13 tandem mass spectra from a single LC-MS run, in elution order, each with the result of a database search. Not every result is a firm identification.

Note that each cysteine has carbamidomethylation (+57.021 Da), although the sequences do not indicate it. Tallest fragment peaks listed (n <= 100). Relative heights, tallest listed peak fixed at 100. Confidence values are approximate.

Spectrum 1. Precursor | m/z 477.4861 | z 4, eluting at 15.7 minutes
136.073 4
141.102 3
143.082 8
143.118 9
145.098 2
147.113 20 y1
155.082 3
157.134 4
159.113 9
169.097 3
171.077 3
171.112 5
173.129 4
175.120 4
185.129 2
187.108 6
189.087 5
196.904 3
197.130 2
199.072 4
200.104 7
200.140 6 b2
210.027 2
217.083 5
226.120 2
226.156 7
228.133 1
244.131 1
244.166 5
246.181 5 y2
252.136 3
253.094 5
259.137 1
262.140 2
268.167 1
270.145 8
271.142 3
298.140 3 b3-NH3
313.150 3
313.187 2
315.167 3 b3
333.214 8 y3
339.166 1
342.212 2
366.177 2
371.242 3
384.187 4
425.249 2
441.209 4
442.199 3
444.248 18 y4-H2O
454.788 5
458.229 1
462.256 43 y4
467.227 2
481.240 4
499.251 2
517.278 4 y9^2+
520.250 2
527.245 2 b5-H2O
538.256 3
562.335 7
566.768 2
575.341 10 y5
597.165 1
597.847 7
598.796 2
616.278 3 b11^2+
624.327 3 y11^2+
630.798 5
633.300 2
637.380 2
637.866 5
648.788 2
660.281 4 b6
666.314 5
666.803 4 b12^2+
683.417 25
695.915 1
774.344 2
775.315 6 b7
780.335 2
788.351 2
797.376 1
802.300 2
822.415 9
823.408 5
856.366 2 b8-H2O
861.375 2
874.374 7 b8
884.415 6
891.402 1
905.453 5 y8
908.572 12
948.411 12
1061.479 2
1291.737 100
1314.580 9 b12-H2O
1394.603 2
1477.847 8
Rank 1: AKDETDDVKN(deam)NTIESVK, 50% or AKDETDDVKNN(deam)TIESVK, 50%

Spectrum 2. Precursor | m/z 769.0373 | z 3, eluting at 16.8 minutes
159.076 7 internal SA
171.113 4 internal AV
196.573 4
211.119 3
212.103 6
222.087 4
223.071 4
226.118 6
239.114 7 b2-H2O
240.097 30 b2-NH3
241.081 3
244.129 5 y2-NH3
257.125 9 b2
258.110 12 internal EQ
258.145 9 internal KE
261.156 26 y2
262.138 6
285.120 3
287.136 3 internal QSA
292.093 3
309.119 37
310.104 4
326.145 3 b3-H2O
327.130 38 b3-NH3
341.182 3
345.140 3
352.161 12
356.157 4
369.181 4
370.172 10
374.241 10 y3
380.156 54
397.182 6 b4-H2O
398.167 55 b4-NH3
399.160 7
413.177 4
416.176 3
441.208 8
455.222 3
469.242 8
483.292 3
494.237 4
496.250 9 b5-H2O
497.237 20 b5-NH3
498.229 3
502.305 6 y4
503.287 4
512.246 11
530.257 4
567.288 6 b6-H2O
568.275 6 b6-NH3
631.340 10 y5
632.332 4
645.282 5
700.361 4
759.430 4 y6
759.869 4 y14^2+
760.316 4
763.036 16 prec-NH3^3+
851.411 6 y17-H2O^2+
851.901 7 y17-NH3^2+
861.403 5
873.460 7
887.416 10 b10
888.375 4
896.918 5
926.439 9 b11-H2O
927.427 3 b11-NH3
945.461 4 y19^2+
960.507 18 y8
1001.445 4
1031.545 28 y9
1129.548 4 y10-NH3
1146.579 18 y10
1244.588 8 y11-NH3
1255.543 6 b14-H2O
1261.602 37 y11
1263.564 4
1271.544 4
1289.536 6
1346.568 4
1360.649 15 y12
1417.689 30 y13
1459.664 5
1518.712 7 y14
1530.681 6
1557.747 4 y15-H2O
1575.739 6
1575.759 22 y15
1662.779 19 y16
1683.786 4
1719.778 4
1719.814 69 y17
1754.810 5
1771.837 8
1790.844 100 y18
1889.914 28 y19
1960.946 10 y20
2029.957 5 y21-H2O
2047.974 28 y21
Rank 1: QQSAVAGSGTGVDDASNKEQINK isolated at M+1, 85% or other, 15%
Backbone bonds with an ion: 19 of 22; Order not shown by the fragments: S16-N17, N22-K23

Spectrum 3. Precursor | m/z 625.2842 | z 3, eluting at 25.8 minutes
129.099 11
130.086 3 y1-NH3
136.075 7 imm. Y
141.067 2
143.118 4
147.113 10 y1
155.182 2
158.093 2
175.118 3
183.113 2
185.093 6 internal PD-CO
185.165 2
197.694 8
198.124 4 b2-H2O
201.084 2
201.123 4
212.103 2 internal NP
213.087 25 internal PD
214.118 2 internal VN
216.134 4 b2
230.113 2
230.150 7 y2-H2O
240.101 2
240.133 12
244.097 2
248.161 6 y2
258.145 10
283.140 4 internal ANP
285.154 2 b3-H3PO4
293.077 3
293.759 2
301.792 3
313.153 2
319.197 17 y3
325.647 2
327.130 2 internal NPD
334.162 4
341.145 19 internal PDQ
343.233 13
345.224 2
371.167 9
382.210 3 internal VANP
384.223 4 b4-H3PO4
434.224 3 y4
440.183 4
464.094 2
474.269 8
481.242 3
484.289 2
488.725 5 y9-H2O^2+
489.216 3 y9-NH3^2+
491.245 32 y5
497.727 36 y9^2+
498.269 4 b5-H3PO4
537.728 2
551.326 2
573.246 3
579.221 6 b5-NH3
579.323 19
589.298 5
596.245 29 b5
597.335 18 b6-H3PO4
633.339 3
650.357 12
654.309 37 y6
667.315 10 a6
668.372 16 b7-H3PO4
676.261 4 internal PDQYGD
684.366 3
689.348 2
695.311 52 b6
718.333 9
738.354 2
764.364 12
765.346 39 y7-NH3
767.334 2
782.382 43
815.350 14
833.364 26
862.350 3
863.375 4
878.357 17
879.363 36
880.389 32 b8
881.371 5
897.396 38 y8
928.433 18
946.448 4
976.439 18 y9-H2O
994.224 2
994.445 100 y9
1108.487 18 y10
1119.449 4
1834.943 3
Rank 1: KSS(ph)VNVANPDQYGDATK, 80% or KS(ph)SVNVANPDQYGDATK, 15%

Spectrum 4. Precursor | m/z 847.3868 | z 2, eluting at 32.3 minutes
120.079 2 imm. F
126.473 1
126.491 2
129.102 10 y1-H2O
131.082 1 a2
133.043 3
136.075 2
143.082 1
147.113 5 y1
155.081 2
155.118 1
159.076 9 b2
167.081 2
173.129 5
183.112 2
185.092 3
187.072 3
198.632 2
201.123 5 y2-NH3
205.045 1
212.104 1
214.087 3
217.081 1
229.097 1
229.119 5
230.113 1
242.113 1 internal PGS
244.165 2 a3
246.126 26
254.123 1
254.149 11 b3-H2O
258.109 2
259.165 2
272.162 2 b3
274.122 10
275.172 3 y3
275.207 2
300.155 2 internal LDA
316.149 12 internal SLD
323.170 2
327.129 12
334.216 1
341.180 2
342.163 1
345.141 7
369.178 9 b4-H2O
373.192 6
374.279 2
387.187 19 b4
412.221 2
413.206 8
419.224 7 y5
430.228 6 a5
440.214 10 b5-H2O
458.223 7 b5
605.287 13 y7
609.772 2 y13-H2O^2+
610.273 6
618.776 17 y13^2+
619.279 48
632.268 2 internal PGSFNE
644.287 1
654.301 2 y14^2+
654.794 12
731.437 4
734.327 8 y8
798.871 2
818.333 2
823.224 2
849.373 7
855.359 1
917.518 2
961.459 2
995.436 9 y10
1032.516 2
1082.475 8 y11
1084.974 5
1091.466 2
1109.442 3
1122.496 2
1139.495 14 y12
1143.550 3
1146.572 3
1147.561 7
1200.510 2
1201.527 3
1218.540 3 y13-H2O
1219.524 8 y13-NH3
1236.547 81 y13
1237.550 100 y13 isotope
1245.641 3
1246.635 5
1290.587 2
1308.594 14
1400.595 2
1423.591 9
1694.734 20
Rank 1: ASLDAPGSFNEGEGSGAK, 99%
Backbone bonds with an ion: 12 of 17; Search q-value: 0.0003; Termini: one end was not made by the enzyme; Order not shown by the fragments: A1-S2, F9-N10, G12-E13, G14-S15, G16-A17

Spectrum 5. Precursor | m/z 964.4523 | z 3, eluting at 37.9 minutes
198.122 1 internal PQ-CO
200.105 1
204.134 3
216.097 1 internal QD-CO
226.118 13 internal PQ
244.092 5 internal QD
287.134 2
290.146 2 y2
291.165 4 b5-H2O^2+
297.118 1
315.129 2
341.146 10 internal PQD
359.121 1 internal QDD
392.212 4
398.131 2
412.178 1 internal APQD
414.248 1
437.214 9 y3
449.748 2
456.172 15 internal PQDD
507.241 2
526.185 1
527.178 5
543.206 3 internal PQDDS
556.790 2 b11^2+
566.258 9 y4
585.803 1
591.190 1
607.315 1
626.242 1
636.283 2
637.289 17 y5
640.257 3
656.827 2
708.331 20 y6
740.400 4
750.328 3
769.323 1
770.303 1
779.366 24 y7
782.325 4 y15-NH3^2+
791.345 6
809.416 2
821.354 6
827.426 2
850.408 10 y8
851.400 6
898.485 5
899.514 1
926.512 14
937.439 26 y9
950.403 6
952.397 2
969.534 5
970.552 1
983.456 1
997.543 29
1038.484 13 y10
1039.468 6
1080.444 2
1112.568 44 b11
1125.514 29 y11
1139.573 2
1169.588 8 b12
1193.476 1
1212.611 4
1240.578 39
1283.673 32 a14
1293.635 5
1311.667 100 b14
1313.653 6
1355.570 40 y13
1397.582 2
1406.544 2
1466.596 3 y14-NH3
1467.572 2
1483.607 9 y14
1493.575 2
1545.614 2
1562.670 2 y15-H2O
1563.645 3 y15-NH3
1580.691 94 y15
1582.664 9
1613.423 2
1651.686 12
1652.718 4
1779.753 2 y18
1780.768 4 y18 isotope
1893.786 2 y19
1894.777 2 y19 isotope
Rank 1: SK(carb)RPSAASVANGAAPQDDSTSAAAAEFDR, 40% or (carb)-SKRPSAASVANGAAPQDDSTSAAAAEFDR, 10% or other, 50%

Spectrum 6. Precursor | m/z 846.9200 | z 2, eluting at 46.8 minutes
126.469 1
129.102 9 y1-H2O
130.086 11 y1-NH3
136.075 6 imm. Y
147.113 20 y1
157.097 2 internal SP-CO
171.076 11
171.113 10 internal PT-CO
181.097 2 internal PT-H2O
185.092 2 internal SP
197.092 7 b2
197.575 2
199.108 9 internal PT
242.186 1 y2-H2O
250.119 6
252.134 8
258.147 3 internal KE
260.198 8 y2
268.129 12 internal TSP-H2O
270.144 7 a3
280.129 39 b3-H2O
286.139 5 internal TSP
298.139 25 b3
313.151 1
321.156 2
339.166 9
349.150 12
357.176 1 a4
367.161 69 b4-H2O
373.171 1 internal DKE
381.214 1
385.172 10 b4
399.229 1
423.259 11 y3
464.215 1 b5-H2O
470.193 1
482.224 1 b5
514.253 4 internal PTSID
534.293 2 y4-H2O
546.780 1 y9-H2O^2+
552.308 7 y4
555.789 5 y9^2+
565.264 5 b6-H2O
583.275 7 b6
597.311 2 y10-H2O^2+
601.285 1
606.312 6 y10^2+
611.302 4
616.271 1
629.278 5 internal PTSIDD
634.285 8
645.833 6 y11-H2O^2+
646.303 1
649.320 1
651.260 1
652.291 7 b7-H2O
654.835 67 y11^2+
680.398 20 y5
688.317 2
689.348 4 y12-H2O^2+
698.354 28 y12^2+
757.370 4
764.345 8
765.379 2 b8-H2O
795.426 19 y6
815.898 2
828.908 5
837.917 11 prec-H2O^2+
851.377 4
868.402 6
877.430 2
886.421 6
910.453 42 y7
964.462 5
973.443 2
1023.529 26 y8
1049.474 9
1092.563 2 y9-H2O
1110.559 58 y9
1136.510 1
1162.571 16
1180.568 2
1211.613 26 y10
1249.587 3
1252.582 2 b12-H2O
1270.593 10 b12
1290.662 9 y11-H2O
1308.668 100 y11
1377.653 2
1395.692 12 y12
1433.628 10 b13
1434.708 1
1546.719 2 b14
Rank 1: VN(-nh3)TSPTSIDDKEYLK, 75% or other, 25%

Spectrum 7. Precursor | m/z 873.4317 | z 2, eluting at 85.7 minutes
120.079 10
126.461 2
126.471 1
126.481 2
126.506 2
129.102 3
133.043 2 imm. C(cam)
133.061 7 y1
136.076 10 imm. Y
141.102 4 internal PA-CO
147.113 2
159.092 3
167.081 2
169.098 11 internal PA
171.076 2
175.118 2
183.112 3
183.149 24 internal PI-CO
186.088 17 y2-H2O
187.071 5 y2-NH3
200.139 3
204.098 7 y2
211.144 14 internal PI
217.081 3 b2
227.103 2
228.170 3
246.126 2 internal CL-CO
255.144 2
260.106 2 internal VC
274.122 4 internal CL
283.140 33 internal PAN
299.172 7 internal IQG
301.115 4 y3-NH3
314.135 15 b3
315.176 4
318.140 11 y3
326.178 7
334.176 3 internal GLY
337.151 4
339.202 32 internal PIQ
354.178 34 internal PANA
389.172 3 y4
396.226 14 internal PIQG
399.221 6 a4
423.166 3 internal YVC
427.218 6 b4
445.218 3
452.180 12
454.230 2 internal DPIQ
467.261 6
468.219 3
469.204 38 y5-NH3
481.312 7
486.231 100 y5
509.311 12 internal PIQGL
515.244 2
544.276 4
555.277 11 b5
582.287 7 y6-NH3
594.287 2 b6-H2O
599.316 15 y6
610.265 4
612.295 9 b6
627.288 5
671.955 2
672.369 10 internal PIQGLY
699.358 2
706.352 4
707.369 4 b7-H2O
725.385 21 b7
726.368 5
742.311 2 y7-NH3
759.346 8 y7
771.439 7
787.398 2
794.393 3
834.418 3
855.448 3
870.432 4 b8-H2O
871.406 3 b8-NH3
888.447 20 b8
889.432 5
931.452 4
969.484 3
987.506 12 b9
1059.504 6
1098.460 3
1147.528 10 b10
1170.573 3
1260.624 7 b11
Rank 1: TDPIQGLYVCLPANAN, 99%
Backbone bonds with an ion: 14 of 15; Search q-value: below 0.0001; Termini: one end was not made by the enzyme; Order not shown by the fragments: T1-D2

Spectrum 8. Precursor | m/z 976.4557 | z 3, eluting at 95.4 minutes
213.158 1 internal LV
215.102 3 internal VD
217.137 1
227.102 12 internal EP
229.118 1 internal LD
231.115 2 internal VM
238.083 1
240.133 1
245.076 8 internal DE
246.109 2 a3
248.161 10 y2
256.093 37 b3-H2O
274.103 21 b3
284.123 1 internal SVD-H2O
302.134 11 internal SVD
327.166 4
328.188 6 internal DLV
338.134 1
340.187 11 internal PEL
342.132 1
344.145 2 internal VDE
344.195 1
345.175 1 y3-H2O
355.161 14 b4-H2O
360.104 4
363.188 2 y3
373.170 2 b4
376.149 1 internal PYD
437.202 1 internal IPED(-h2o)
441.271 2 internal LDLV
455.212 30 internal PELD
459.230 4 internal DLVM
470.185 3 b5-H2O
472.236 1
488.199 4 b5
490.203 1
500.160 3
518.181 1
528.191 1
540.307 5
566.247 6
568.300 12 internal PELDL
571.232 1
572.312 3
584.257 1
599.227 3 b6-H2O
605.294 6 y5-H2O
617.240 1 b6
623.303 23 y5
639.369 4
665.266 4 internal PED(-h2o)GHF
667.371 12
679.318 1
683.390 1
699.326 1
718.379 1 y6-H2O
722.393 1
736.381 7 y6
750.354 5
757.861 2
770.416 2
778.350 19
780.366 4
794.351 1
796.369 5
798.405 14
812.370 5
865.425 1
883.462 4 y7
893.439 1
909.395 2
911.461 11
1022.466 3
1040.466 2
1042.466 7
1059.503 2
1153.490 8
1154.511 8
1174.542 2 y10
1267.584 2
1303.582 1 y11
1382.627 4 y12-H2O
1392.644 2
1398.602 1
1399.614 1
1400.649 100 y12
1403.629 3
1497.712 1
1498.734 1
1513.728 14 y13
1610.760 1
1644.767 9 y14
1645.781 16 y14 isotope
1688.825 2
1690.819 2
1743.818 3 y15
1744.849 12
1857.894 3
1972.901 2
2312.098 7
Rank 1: DASVDEPELDLVMIPED(-h2o)GHFLPYDTK, 85% or other, 15%
Backbone bonds with an ion: 15 of 25; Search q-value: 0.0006; Order not shown by the fragments: D1-S3, P7-L11, D17-H19, P22-Y23, T25-K26

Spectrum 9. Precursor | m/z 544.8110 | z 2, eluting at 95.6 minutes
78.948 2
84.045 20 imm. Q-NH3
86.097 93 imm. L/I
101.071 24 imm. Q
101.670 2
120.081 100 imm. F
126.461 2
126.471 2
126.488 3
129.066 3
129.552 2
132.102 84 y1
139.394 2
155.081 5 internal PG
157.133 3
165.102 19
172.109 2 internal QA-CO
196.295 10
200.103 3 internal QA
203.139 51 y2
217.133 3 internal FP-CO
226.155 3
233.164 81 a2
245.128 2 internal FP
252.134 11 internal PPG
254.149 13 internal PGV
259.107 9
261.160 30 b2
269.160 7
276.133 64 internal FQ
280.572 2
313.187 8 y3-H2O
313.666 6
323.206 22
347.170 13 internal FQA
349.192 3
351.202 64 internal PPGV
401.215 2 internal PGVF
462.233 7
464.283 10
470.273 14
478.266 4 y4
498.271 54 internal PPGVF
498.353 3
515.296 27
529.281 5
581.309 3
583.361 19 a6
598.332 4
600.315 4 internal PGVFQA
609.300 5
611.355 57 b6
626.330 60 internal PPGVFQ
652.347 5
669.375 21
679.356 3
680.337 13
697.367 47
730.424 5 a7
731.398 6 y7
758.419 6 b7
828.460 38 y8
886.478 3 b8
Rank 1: IFPPGVFQAL, 99%
Backbone bonds with an ion: 6 of 9; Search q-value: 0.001; Termini: one end was not made by the enzyme; Order not shown by the fragments: I1-F2, P4-V6

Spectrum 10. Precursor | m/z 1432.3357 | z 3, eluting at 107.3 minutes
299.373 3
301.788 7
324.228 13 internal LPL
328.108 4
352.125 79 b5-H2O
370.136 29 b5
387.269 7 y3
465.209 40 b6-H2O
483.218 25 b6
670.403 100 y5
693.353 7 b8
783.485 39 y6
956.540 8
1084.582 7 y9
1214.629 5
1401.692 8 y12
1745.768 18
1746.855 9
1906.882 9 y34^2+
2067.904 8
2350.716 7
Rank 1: AN(-nh3)GGSLPLITDDEESTADAHSWTVVDQTSTEEGDIPWVIR, 35% or other, 65%

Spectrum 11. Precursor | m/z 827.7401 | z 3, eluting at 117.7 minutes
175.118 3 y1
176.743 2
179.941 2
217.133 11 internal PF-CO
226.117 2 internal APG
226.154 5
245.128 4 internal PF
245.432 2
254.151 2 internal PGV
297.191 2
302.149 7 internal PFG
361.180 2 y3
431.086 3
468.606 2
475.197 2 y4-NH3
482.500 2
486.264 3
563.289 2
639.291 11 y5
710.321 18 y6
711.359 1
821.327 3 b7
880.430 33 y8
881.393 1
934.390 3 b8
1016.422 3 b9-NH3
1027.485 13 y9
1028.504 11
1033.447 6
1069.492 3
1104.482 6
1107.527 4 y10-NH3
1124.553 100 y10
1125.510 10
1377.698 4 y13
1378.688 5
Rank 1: N(deam)GYGNQWLVAPGVPFGLAFMGER, 60% or NGYGN(deam)QWLVAPGVPFGLAFMGER, 15% or other, 25%

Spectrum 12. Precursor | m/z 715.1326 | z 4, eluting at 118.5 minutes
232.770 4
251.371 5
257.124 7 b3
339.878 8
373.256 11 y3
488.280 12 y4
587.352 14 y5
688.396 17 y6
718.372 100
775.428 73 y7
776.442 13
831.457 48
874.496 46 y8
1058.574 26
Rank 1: ANAVN(deam)IDNSDKVSLIVDTLVSTVDVVR, 40% or ANAVNIDN(deam)SDKVSLIVDTLVSTVDVVR, 40% or AN(deam)AVNIDNSDKVSLIVDTLVSTVDVVR, 10%

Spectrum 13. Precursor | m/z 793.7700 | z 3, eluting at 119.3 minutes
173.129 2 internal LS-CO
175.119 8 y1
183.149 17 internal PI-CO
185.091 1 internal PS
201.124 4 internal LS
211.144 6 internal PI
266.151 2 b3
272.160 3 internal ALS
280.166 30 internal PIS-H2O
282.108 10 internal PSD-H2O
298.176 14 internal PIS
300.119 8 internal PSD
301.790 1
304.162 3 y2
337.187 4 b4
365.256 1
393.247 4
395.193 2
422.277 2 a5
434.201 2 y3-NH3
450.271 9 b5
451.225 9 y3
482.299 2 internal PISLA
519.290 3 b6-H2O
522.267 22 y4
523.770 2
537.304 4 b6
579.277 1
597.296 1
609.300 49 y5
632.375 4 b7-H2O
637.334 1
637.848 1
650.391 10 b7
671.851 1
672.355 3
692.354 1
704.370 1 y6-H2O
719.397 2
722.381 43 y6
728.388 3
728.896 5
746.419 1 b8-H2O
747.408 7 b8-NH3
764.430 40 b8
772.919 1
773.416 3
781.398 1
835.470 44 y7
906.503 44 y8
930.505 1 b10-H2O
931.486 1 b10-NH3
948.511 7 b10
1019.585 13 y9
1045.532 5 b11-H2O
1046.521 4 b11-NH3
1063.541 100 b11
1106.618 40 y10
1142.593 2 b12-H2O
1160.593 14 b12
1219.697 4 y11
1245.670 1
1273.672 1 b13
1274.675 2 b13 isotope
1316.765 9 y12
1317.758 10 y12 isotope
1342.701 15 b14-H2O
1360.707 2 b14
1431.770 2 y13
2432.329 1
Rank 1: PPAALSLNPSDPISLALLSAFER, 99%
Backbone bonds with an ion: 19 of 22; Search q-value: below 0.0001; Termini: one end was not made by the enzyme; Order not shown by the fragments: P1-A3, P9-S10

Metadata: Organism(s): Sordaria macrospora. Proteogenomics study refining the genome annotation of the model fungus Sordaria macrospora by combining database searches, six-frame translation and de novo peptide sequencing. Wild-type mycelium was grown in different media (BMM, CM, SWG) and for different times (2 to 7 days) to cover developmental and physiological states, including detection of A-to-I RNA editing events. The sample: strain: R19027 (wild type); genotype: wild type; genome: PRJNA391581; material: mycelium; time: 7 days; medium: BMM liquid medium; method: trypsin digestion, pH 8. The protease used was trypsin.